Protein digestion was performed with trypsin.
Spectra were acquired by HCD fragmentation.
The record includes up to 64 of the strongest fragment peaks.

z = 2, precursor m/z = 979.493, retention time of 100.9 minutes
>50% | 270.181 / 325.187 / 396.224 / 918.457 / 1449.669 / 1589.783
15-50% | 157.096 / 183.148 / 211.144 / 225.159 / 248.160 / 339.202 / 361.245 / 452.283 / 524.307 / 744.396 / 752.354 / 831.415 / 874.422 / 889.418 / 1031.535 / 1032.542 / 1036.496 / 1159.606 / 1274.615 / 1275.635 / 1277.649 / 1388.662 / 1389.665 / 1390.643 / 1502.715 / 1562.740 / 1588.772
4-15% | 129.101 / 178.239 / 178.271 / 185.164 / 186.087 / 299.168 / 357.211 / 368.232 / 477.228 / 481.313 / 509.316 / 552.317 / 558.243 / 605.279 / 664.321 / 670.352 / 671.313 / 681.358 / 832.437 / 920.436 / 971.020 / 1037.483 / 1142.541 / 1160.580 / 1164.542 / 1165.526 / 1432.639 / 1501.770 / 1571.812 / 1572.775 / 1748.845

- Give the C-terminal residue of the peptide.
  Lysine, K.

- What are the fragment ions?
  y2 (248.160) | y4 (477.228) | y5 (605.279) | y6 (752.354) | y7 (889.418) | y8 (1036.496) | y9 (1164.542) | y10 (1277.649) | y12 (1449.669) | y13 (1562.740) | y15(2+) (874.422) | b2 (211.144) | b3 (325.187) | b4 (396.224) | b5 (509.316) | b7 (681.358) | y1-H2O (129.101) | y12-NH3 (1432.639) | b7-NH3 (664.321) | a2 (183.148) | a5 (481.313) | int. INA (299.168)

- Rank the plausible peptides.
  1) PINAIGDLQFHFQDNTK: near certain, 99%